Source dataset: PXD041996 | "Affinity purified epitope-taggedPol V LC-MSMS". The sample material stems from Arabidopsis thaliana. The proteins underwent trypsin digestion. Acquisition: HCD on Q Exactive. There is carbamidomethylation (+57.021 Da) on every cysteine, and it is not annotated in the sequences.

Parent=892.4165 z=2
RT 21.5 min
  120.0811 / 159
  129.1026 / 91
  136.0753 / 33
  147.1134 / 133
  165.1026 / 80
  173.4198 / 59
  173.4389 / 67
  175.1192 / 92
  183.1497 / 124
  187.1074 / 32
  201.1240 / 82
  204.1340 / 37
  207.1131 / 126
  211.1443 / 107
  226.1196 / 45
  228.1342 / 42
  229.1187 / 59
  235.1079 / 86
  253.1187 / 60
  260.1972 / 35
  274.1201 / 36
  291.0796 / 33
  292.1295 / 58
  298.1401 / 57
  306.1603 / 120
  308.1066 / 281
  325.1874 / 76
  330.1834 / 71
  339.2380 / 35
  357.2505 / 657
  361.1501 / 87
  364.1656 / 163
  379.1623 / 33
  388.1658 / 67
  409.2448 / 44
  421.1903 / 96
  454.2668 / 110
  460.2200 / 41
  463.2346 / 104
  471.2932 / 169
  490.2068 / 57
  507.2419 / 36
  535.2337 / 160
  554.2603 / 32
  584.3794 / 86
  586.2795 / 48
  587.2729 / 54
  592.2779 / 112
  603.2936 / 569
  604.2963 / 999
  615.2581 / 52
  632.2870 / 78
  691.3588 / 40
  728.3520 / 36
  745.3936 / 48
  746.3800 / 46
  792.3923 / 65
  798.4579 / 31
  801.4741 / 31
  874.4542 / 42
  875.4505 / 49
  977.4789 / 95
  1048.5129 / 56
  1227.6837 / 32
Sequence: SFGSVEEAGQTVEVCGK, 0.99
Chemical formula: C74H118N20O29S; Monoisotopic mass: 1782.8094 Da; Precursor mass error: +5.1 ppm; Precursor neutral mass: 1782.818 Da; Specificity: one end was not made by the enzyme
Matched peaks: imm F = 120.0811; y1-H2O = 129.1026; y1 = 147.1134; y2-NH3 = 187.1074; y2 = 204.1340; a2 = 207.1131; b2 = 235.1079; b3-H2O = 274.1201; b3 = 292.1295; b4-H2O = 361.1501; y3 = 364.1656; b4 = 379.1623; b5-H2O = 460.2200; y4 = 463.2346; y5 = 592.2779; y7 = 792.3923; y9 = 977.4789; y10 = 1048.5129